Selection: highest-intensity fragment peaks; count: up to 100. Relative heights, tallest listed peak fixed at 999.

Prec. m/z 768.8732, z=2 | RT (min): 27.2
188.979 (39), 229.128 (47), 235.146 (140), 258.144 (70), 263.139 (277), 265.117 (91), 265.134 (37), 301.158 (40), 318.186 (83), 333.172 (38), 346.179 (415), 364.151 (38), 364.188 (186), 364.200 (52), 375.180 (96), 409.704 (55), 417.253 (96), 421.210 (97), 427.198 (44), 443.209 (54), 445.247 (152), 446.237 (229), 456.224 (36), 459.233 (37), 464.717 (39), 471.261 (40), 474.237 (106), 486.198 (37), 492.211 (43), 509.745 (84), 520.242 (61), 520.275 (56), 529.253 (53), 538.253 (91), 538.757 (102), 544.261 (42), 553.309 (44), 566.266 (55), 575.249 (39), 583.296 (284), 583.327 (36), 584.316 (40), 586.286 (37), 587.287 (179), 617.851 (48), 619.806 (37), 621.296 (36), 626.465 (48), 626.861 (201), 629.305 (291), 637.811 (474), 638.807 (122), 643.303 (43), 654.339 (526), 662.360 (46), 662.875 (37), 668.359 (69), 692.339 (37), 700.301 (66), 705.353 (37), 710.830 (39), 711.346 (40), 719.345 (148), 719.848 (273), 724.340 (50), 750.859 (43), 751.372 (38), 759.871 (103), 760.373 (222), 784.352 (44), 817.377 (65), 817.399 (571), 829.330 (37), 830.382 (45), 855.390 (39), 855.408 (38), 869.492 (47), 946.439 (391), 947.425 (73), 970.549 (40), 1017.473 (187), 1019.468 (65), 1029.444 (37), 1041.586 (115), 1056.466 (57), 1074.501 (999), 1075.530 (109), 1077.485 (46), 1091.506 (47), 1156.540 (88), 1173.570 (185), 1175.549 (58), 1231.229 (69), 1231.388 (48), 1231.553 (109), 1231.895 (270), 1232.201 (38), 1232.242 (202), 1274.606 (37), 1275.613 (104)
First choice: VYTVGAEYAHAEAR
Conf.: 0.99
Mods: none
Molecular formula: C68H101N19O22
Backbone bonds with an ion: 10 of 13
Residues whose order the peaks leave open: A11-R14
Assignments:
ion	m/z
y2-NH3	229.128
a2	235.146
internal TVG	258.144
b2	263.139
internal YT	265.117
b3-H2O	346.179
internal AEY	364.151
b3	364.188
internal YTVG	421.210
b4-H2O	445.247
y4	446.237
y8-H2O^2	464.717
b5	520.275
y5-NH3	566.266
y5	583.296
y11^2	587.287
y12-NH3^2	629.305
y12^2	637.811
y6	654.339
y13-NH3^2	710.830
y13^2	719.345
precursor-H2O^2	759.871
precursor-NH3^2	760.373
y7	817.399
y8	946.439
y9	1017.473
y10	1074.501
b10	1091.506
y11-NH3	1156.540
y11	1173.570
y12	1274.606

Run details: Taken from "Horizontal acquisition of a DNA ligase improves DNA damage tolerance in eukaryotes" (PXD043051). Organism(s): Adineta vaga. The sample: material: whole animal soluble protein extract. Proteolysis: trypsin. Recorded on timsTOF Pro.